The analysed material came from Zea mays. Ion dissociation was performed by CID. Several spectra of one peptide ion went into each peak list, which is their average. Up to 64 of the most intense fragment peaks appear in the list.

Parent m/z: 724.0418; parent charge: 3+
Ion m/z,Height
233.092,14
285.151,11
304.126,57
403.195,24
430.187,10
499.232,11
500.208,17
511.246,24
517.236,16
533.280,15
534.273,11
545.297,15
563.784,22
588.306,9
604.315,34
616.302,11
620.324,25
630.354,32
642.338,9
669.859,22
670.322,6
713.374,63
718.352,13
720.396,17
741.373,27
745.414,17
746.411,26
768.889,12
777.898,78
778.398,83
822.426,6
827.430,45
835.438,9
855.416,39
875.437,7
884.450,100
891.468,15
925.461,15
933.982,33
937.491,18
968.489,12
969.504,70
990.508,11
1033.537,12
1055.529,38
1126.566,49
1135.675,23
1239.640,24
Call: TMAVNVESVIASINHAGAVMR
Confidence: confident, 99%
Theoretical neutral mass: 2169.1034 Da | Explained intensity: 80% | Cleavages seen: 15 of 20
Assignments: b(2) (233.092), int. AVN (285.151), b(3) (304.126), b(4) (403.195), int. NVES (430.187), b(5)-H2O (499.232), b(5)-NH3 (500.208), b(5) (517.236), y(5) (533.280), y(11)++ (563.784), a(6) (588.306), y(6) (604.315), b(6) (616.302), y(12)++ (620.324), y(13)++ (669.859), y(14)++ (713.374), precursor-NH3+++ (718.352), y(7) (741.373), y(15)-H2O++ (768.889), y(15)++ (777.898), y(15)++ isotope (778.398), y(16)++ (827.430), y(8) (855.416), y(17)-H2O++ (875.437), y(17)++ (884.450), y(18)-NH3++ (925.461), y(18)++ (933.982), y(9) (968.489), y(19)++ (969.504), y(10) (1055.529), y(11) (1126.566), y(12) (1239.640)